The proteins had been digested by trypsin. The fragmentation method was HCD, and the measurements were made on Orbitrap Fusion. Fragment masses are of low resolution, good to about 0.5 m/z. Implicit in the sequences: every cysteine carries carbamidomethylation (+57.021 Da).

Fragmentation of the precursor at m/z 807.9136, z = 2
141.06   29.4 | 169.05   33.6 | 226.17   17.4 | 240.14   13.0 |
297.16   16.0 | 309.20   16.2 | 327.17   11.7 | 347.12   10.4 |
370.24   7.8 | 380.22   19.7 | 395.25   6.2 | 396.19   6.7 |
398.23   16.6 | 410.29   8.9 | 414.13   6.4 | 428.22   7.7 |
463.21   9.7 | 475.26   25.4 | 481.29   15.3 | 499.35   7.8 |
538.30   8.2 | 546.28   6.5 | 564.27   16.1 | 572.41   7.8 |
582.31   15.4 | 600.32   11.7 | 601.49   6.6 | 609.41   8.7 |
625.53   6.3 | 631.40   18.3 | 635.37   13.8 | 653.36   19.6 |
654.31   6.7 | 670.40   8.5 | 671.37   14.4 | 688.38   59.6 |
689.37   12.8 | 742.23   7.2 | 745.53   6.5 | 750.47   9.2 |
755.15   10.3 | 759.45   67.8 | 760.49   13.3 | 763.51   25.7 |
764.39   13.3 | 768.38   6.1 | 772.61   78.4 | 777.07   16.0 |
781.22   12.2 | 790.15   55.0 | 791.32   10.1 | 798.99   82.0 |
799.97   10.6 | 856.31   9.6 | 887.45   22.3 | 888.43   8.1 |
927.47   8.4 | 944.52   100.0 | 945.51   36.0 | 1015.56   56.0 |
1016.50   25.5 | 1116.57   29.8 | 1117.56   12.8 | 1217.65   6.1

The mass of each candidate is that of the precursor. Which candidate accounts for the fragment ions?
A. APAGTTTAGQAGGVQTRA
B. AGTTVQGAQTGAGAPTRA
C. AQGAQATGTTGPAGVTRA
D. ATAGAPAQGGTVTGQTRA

APAGTTTAGQAGGVQTRA, candidate A. The counts of b and y ions that match are 22 for A, 4 for B, 6 for C and 5 for D.

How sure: 99%
Explained peaks:
a2 141.06
b2 169.05
b3 240.14
b4 297.16
y3 347.12
a5 370.24
b5-H2O 380.22
b5 398.23
y4 475.26
b6-H2O 481.29
b6 499.35
a7 572.41
b7-H2O 582.31
b7 600.32
y13(2+) 609.41
y6 631.40
b8-H2O 653.36
y7-H2O 670.40
b8 671.37
y7 688.38
y7 isotope 689.37
y8 759.45
y8 isotope 760.49
b17(2+) or y17-H2O(2+) 763.51
y17(2+) 772.61
parent-H2O(2+) 798.99
b10 856.31
y9 887.45
y9 isotope 888.43
b11 927.47
y10 944.52
y10 isotope 945.51
y11 1015.56
y11 isotope 1016.50
y12 1116.57
y12 isotope 1117.56
y13 1217.65